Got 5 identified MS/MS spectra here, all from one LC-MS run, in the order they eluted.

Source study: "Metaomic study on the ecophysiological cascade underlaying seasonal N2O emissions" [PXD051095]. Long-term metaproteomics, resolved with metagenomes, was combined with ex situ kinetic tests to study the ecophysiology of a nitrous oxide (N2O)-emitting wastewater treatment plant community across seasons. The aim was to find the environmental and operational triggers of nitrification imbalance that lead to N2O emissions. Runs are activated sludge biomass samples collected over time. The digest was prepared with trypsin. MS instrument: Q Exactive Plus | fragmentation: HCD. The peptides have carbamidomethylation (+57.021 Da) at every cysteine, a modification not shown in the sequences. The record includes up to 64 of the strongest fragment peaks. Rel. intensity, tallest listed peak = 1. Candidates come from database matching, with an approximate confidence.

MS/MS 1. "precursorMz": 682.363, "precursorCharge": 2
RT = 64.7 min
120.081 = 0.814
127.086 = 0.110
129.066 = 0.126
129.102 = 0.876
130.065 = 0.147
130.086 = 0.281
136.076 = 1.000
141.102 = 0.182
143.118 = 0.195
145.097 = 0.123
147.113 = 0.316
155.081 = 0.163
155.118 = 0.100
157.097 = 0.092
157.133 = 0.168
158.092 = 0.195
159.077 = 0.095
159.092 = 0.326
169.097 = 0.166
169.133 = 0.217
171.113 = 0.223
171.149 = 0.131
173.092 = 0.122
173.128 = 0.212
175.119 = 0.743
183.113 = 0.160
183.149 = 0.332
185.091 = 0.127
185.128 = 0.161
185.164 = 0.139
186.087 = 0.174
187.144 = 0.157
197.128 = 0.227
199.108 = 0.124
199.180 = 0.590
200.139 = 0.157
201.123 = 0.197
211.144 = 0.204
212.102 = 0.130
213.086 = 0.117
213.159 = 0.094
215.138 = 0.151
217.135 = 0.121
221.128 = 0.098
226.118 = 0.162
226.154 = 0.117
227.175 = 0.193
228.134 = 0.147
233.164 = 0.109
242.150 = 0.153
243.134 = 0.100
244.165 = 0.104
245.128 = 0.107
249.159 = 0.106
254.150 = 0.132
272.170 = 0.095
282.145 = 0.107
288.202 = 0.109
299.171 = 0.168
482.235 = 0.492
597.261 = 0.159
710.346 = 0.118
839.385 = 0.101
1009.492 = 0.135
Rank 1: IIQGLEIDGYSR
Confidence: 0.99
Modified residues: none | Observed mass: 1362.711 Da
Identified fragments:
120.081 = 0.814 ?
127.086 = 0.110 ?
129.066 = 0.126 ?
129.102 = 0.876 ?
130.065 = 0.147 ?
130.086 = 0.281 ?
136.076 = 1.000 Y immonium
141.102 = 0.182 ?
143.118 = 0.195 ?
145.097 = 0.123 ?
147.113 = 0.316 ?
155.081 = 0.163 ?
155.118 = 0.100 ?
157.097 = 0.092 ?
157.133 = 0.168 ?
158.092 = 0.195 y1-17
159.077 = 0.095 ?
159.092 = 0.326 ?
169.097 = 0.166 ?
169.133 = 0.217 ?
171.113 = 0.223 ?
171.149 = 0.131 ?
173.092 = 0.122 ?
173.128 = 0.212 ?
175.119 = 0.743 y1
183.113 = 0.160 ?
183.149 = 0.332 ?
185.091 = 0.127 ?
185.128 = 0.161 ?
185.164 = 0.139 ?
186.087 = 0.174 ?
187.144 = 0.157 ?
197.128 = 0.227 ?
199.108 = 0.124 ?
199.180 = 0.590 a2
200.139 = 0.157 ?
201.123 = 0.197 ?
211.144 = 0.204 ?
212.102 = 0.130 ?
213.086 = 0.117 ?
213.159 = 0.094 ?
215.138 = 0.151 ?
217.135 = 0.121 ?
221.128 = 0.098 ?
226.118 = 0.162 ?
226.154 = 0.117 ?
227.175 = 0.193 b2
228.134 = 0.147 ?
233.164 = 0.109 ?
242.150 = 0.153 ?
243.134 = 0.100 ?
244.165 = 0.104 ?
245.128 = 0.107 ?
249.159 = 0.106 ?
254.150 = 0.132 ?
272.170 = 0.095 ?
282.145 = 0.107 ?
288.202 = 0.109 ?
299.171 = 0.168 internal IQG
482.235 = 0.492 y4
597.261 = 0.159 y5
710.346 = 0.118 y6
839.385 = 0.101 y7
1009.492 = 0.135 y9

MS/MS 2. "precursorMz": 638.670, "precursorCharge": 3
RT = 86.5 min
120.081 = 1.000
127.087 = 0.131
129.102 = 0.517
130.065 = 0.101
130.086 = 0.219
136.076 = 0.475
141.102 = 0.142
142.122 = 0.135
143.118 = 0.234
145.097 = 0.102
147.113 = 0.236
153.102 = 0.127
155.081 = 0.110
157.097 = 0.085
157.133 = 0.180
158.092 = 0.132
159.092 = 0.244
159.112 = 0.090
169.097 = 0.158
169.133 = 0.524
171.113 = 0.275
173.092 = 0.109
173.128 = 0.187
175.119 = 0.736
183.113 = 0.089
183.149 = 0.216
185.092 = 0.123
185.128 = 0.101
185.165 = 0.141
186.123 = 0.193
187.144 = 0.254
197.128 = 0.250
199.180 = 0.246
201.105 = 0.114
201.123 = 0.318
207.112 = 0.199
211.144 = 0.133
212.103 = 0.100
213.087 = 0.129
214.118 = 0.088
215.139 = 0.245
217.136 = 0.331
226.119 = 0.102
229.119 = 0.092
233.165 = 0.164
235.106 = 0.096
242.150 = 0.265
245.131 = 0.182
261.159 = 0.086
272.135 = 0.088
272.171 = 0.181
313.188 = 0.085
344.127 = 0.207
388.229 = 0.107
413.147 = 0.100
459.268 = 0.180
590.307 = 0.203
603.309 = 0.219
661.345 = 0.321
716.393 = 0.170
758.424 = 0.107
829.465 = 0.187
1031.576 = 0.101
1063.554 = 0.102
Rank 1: VAAIQAGLPMDSVAMAVNR
Confidence: 0.90
Modified residues: none | Observed mass: 1912.988 Da
Identified fragments:
120.081 = 1.000 ?
127.087 = 0.131 ?
129.102 = 0.517 ?
130.065 = 0.101 ?
130.086 = 0.219 ?
136.076 = 0.475 ?
141.102 = 0.142 ?
142.122 = 0.135 ?
143.118 = 0.234 a2
145.097 = 0.102 ?
147.113 = 0.236 ?
153.102 = 0.127 b2-18
155.081 = 0.110 ?
157.097 = 0.085 ?
157.133 = 0.180 ?
158.092 = 0.132 y1-17
159.092 = 0.244 ?
159.112 = 0.090 ?
169.097 = 0.158 ?
169.133 = 0.524 ?
171.113 = 0.275 b2
173.092 = 0.109 ?
173.128 = 0.187 ?
175.119 = 0.736 y1
183.113 = 0.089 ?
183.149 = 0.216 ?
185.092 = 0.123 ?
185.128 = 0.101 ?
185.165 = 0.141 ?
186.123 = 0.193 ?
187.144 = 0.254 ?
197.128 = 0.250 ?
199.180 = 0.246 ?
201.105 = 0.114 ?
201.123 = 0.318 ?
207.112 = 0.199 ?
211.144 = 0.133 ?
212.103 = 0.100 ?
213.087 = 0.129 ?
214.118 = 0.088 ?
215.139 = 0.245 ?
217.136 = 0.331 ?
226.119 = 0.102 ?
229.119 = 0.092 ?
233.165 = 0.164 ?
235.106 = 0.096 ?
242.150 = 0.265 b3
245.131 = 0.182 ?
261.159 = 0.086 ?
272.135 = 0.088 y2-17
272.171 = 0.181 ?
313.188 = 0.085 internal AIQ
344.127 = 0.207 internal PMD
388.229 = 0.107 y3
413.147 = 0.100 ?
459.268 = 0.180 y4
590.307 = 0.203 y5
603.309 = 0.219 ?
661.345 = 0.321 y6
716.393 = 0.170 ?
758.424 = 0.107 ?
829.465 = 0.187 ?
1031.576 = 0.101 ?
1063.554 = 0.102 ?

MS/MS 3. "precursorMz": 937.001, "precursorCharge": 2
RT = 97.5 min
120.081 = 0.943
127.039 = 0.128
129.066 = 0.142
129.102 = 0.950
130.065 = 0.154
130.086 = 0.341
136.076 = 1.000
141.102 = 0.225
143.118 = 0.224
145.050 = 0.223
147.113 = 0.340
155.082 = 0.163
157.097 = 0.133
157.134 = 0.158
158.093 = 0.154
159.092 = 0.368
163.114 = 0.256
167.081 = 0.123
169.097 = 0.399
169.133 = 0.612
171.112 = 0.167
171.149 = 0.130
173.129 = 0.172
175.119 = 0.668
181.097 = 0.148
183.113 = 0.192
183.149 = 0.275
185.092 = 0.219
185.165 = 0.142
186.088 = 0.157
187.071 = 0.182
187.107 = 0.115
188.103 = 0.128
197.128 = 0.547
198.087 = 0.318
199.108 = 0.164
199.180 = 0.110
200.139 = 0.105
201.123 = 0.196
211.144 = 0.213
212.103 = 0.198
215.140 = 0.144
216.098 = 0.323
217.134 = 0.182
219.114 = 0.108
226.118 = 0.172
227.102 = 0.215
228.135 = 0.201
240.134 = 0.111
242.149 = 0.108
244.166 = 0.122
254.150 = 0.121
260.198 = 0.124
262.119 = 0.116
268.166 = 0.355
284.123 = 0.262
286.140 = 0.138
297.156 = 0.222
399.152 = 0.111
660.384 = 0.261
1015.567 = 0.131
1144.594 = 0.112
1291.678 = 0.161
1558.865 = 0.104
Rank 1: NTVPVAFEGGQLPLFQR
Confidence: 0.90
Modified residues: none | Observed mass: 1871.987 Da
Identified fragments:
120.081 = 0.943 F immonium
127.039 = 0.128 ?
129.066 = 0.142 ?
129.102 = 0.950 ?
130.065 = 0.154 ?
130.086 = 0.341 ?
136.076 = 1.000 ?
141.102 = 0.225 ?
143.118 = 0.224 ?
145.050 = 0.223 ?
147.113 = 0.340 ?
155.082 = 0.163 ?
157.097 = 0.133 ?
157.134 = 0.158 ?
158.093 = 0.154 y1-17
159.092 = 0.368 ?
163.114 = 0.256 ?
167.081 = 0.123 ?
169.097 = 0.399 ?
169.133 = 0.612 ?
171.112 = 0.167 ?
171.149 = 0.130 ?
173.129 = 0.172 ?
175.119 = 0.668 y1
181.097 = 0.148 ?
183.113 = 0.192 ?
183.149 = 0.275 ?
185.092 = 0.219 ?
185.165 = 0.142 ?
186.088 = 0.157 ?
187.071 = 0.182 ?
187.107 = 0.115 ?
188.103 = 0.128 a2
197.128 = 0.547 ?
198.087 = 0.318 b2-18
199.108 = 0.164 ?
199.180 = 0.110 ?
200.139 = 0.105 ?
201.123 = 0.196 ?
211.144 = 0.213 ?
212.103 = 0.198 ?
215.140 = 0.144 ?
216.098 = 0.323 b2
217.134 = 0.182 ?
219.114 = 0.108 ?
226.118 = 0.172 ?
227.102 = 0.215 ?
228.135 = 0.201 ?
240.134 = 0.111 ?
242.149 = 0.108 ?
244.166 = 0.122 ?
254.150 = 0.121 ?
260.198 = 0.124 ?
262.119 = 0.116 ?
268.166 = 0.355 internal PVA
284.123 = 0.262 ?
286.140 = 0.138 ?
297.156 = 0.222 b3-18
399.152 = 0.111 ?
660.384 = 0.261 y5
1015.567 = 0.131 y9
1144.594 = 0.112 ?
1291.678 = 0.161 y11
1558.865 = 0.104 ?

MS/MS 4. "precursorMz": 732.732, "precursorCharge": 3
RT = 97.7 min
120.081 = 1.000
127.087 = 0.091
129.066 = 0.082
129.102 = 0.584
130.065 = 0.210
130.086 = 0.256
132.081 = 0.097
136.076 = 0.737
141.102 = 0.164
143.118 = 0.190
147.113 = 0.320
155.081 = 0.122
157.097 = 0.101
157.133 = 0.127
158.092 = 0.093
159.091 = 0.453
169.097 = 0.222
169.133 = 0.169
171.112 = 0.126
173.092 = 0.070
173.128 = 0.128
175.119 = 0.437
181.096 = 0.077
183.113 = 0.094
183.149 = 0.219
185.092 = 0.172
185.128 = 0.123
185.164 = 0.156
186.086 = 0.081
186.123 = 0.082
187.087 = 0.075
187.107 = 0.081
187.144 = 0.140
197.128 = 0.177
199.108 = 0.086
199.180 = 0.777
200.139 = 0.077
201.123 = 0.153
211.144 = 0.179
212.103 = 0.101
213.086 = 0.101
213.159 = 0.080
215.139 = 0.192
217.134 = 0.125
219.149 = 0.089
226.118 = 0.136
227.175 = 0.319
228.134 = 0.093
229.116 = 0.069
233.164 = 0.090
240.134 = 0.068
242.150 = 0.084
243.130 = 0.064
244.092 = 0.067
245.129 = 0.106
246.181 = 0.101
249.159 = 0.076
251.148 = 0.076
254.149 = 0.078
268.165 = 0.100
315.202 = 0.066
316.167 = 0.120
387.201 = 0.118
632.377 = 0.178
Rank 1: ILTTANDVIHNWSVPAFAVK
Confidence: 0.90
Modified residues: none | Observed mass: 2195.174 Da
Identified fragments:
120.081 = 1.000 F immonium
127.087 = 0.091 ?
129.066 = 0.082 ?
129.102 = 0.584 y1-18
130.065 = 0.210 ?
130.086 = 0.256 y1-17
132.081 = 0.097 ?
136.076 = 0.737 ?
141.102 = 0.164 ?
143.118 = 0.190 ?
147.113 = 0.320 y1
155.081 = 0.122 ?
157.097 = 0.101 ?
157.133 = 0.127 ?
158.092 = 0.093 ?
159.091 = 0.453 W immonium
169.097 = 0.222 ?
169.133 = 0.169 ?
171.112 = 0.126 ?
173.092 = 0.070 ?
173.128 = 0.128 ?
175.119 = 0.437 ?
181.096 = 0.077 ?
183.113 = 0.094 ?
183.149 = 0.219 ?
185.092 = 0.172 ?
185.128 = 0.123 ?
185.164 = 0.156 ?
186.086 = 0.081 ?
186.123 = 0.082 ?
187.087 = 0.075 ?
187.107 = 0.081 ?
187.144 = 0.140 ?
197.128 = 0.177 ?
199.108 = 0.086 ?
199.180 = 0.777 a2
200.139 = 0.077 ?
201.123 = 0.153 ?
211.144 = 0.179 ?
212.103 = 0.101 ?
213.086 = 0.101 ?
213.159 = 0.080 ?
215.139 = 0.192 ?
217.134 = 0.125 ?
219.149 = 0.089 ?
226.118 = 0.136 ?
227.175 = 0.319 b2
228.134 = 0.093 ?
229.116 = 0.069 ?
233.164 = 0.090 ?
240.134 = 0.068 ?
242.150 = 0.084 ?
243.130 = 0.064 ?
244.092 = 0.067 ?
245.129 = 0.106 ?
246.181 = 0.101 y2
249.159 = 0.076 ?
251.148 = 0.076 ?
254.149 = 0.078 ?
268.165 = 0.100 y5(2+)
315.202 = 0.066 ?
316.167 = 0.120 internal PAF
387.201 = 0.118 internal PAFA
632.377 = 0.178 y6

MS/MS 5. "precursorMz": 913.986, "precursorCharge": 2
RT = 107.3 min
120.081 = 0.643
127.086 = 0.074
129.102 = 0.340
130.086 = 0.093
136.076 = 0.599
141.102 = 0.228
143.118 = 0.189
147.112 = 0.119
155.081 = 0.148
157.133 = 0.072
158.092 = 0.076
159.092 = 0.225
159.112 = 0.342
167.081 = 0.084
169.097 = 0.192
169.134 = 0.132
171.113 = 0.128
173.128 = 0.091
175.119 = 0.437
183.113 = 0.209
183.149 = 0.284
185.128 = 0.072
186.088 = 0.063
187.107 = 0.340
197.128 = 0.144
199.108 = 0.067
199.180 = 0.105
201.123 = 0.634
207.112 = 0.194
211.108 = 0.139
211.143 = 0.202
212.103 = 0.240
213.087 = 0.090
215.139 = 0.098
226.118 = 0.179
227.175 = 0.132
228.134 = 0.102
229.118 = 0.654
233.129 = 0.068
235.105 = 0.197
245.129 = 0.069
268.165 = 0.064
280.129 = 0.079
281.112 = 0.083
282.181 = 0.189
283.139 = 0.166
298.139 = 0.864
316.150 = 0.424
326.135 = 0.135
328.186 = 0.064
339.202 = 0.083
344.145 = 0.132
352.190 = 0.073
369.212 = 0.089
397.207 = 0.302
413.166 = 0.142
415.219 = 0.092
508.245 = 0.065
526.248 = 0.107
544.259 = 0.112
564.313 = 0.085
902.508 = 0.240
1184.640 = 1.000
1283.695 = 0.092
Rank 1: DLSVEVPNAPQIFLER
Confidence: 0.99
Modified residues: none | Observed mass: 1825.957 Da
Identified fragments:
120.081 = 0.643 F immonium
127.086 = 0.074 ?
129.102 = 0.340 ?
130.086 = 0.093 ?
136.076 = 0.599 ?
141.102 = 0.228 internal AP-28
143.118 = 0.189 ?
147.112 = 0.119 ?
155.081 = 0.148 ?
157.133 = 0.072 ?
158.092 = 0.076 y1-17
159.092 = 0.225 ?
159.112 = 0.342 internal SV-28
167.081 = 0.084 ?
169.097 = 0.192 internal AP
169.134 = 0.132 internal VP-28
171.113 = 0.128 ?
173.128 = 0.091 ?
175.119 = 0.437 y1
183.113 = 0.209 ?
183.149 = 0.284 ?
185.128 = 0.072 ?
186.088 = 0.063 internal NA
187.107 = 0.340 internal SV
197.128 = 0.144 internal VP
199.108 = 0.067 ?
199.180 = 0.105 ?
201.123 = 0.634 a2
207.112 = 0.194 ?
211.108 = 0.139 b2-18
211.143 = 0.202 ?
212.103 = 0.240 internal PN
213.087 = 0.090 ?
215.139 = 0.098 ?
226.118 = 0.179 internal PQ
227.175 = 0.132 ?
228.134 = 0.102 ?
229.118 = 0.654 b2
233.129 = 0.068 ?
235.105 = 0.197 ?
245.129 = 0.069 ?
268.165 = 0.064 ?
280.129 = 0.079 ?
281.112 = 0.083 ?
282.181 = 0.189 ?
283.139 = 0.166 internal PNA
298.139 = 0.864 b3-18
316.150 = 0.424 b3
326.135 = 0.135 ?
328.186 = 0.064 internal VEV
339.202 = 0.083 internal PQI
344.145 = 0.132 ?
352.190 = 0.073 ?
369.212 = 0.089 ?
397.207 = 0.302 b4-18
413.166 = 0.142 ?
415.219 = 0.092 b4
508.245 = 0.065 ?
526.248 = 0.107 b5-18
544.259 = 0.112 b5
564.313 = 0.085 y4
902.508 = 0.240 y7
1184.640 = 1.000 y10
1283.695 = 0.092 ?